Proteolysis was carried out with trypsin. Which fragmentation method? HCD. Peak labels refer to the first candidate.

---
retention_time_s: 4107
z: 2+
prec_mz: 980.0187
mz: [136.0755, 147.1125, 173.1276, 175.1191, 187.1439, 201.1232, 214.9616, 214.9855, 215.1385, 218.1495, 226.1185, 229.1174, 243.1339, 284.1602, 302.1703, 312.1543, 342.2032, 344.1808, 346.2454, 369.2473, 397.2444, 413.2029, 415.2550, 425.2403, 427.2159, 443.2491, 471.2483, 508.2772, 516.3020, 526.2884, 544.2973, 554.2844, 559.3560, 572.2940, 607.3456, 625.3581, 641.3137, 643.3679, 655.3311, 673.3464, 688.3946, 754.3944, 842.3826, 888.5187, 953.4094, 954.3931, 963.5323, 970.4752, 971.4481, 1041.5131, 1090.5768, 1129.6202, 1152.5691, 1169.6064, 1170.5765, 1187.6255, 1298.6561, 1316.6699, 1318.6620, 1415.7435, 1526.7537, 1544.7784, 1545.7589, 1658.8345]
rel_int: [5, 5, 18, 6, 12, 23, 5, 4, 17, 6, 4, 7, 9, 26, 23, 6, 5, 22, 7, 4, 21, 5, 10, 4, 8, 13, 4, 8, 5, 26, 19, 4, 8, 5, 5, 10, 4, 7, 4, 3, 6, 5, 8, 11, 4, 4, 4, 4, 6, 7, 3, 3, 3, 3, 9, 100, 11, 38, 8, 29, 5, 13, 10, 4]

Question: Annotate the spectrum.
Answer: 147.1125: y1 +K | 218.1495: y2 +A | 346.2454: y3 +K | 559.3560: y5 +NV | 688.3946: y6 +E | 888.5187: y8 +SI | 1090.5768: y10 +SD | 1187.6255: y11 +P | 1316.6699: y12 +E | 1415.7435: y13 +V | 1544.7784: y14 +E | 201.1232: b2 +TV | 302.1703: b3 +T | 415.2550: b4 +L | 544.2973: b5 +E | 643.3679: b6 +V | 1169.6064: y11-H2O | 1298.6561: y12-H2O | 1526.7537: y14-H2O | 284.1602: b3-H2O | 397.2444: b4-H2O | 526.2884: b5-H2O | 625.3581: b6-H2O | 754.3944: b7-H2O | 173.1276: a2 | 516.3020: a5 | 187.1439: internal-TL-CO | 215.1385: internal-TL | 229.1174: internal-EV | 243.1339: internal-LE | 342.2032: internal-LEV | 344.1808: internal-TLE | 413.2029: internal-VEPS | 443.2491: internal-VTLE | 471.2483: internal-LEVE

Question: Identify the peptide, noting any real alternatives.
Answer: TVTLEVEPSDSIENVKAK
Match confidence: confident

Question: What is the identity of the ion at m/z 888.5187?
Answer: m/z 888.5187: y8, the last 8 residues (SIENVKAK), charge 1+.

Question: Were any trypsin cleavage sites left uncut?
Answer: Total missed: 1 (after K16).